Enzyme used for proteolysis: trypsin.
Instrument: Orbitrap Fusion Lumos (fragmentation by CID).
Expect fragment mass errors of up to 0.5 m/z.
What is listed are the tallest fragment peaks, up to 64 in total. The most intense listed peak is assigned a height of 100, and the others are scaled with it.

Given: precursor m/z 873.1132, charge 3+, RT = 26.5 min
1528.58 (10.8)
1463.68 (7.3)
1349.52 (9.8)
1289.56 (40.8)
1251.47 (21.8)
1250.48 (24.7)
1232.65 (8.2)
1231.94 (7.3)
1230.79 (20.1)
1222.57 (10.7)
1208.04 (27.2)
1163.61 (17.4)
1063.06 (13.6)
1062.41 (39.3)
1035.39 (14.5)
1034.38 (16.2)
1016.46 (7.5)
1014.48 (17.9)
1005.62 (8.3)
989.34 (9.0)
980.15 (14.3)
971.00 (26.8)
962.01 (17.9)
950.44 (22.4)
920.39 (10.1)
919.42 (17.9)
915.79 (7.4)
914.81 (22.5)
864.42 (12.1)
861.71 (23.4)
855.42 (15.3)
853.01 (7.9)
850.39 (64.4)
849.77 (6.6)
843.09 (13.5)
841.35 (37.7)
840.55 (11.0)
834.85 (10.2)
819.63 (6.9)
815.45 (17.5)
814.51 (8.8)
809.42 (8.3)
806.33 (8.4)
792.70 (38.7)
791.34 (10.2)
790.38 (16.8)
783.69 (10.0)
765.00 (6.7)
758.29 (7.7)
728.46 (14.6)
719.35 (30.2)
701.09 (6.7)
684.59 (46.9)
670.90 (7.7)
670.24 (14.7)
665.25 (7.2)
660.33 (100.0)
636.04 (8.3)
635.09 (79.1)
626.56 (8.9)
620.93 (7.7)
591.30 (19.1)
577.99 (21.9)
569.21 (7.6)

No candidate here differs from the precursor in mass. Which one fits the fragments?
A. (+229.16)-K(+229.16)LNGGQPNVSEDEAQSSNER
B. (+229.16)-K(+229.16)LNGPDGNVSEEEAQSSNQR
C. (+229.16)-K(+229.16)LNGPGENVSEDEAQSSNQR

C

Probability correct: 99%
Fragment assignments: y5 = 591.30, y6 = 719.35, y7 = 790.38, y8 = 919.42, y9 = 1034.38, y10 = 1163.61, y11 = 1250.48, y12 = 1349.52, y13 = 1463.68, b3 = 814.51, b7(2+) = 577.99, b8(2+) = 635.09, b9(2+) = 684.59, b11(2+) = 792.70, b12(2+) = 850.39, b13(2+) = 914.81, b15(2+) = 1014.48, b19(2+) = 1222.57, b11-H2O(2+) = 783.69, y18-H2O(2+) or b14(2+) = 950.44, y7 13C = 791.34, y8 13C = 920.39, y11 13C = 1251.47